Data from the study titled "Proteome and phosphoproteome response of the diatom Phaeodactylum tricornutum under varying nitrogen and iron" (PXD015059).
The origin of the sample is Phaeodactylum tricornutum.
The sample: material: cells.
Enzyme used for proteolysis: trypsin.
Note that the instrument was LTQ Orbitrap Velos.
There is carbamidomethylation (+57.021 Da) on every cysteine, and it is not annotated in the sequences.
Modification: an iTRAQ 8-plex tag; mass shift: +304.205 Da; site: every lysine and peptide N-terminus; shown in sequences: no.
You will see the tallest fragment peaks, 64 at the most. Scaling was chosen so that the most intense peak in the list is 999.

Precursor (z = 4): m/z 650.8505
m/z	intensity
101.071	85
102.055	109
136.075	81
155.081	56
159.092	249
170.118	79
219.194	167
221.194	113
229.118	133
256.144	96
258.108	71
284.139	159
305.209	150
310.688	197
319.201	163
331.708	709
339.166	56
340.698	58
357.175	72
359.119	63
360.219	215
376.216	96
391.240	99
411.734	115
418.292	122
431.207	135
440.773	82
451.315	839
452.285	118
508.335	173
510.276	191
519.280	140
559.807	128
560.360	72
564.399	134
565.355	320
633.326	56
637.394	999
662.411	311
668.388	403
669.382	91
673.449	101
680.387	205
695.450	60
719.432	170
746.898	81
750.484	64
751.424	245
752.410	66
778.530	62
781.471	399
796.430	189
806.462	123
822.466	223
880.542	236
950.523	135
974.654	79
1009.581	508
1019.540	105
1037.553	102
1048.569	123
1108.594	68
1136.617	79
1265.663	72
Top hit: FIDAAQSVEQVENDIWK [99%]
Protein's organism: Phaeodactylum tricornutum
Neutral mass: 2599.373 Da
Residues the ladder does not order: Q10-V11, E12-D14
Annotated peaks:
101.071	85	immonium Q
102.055	109	immonium E
136.075	81	n/a
155.081	56	n/a
159.092	249	immonium W
170.118	79	n/a
219.194	167	n/a
221.194	113	n/a
229.118	133	n/a
256.144	96	n/a
258.108	71	internal-DAA
284.139	159	n/a
305.209	150	intact tag
310.688	197	y2-NH3++
319.201	163	y2++
331.708	709	n/a
339.166	56	internal-VEQ-H2O
340.698	58	n/a
357.175	72	internal-VEQ
359.119	63	internal-END
360.219	215	n/a
376.216	96	n/a
391.240	99	n/a
411.734	115	n/a
418.292	122	n/a
431.207	135	n/a
440.773	82	n/a
451.315	839	y1+
452.285	118	b1+
508.335	173	n/a
510.276	191	n/a
519.280	140	n/a
559.807	128	n/a
560.360	72	n/a
564.399	134	n/a
565.355	320	b2+
633.326	56	n/a
637.394	999	y2+
662.411	311	n/a
668.388	403	n/a
669.382	91	n/a
673.449	101	n/a
680.387	205	b3+
695.450	60	n/a
719.432	170	n/a
746.898	81	n/a
750.484	64	y3+
751.424	245	b4+
752.410	66	n/a
778.530	62	n/a
781.471	399	n/a
796.430	189	n/a
806.462	123	n/a
822.466	223	b5+
880.542	236	n/a
950.523	135	b6+
974.654	79	n/a
1009.581	508	n/a
1019.540	105	b7-H2O+
1037.553	102	b7+
1048.569	123	n/a
1108.594	68	y6+
1136.617	79	b8+
1265.663	72	b9+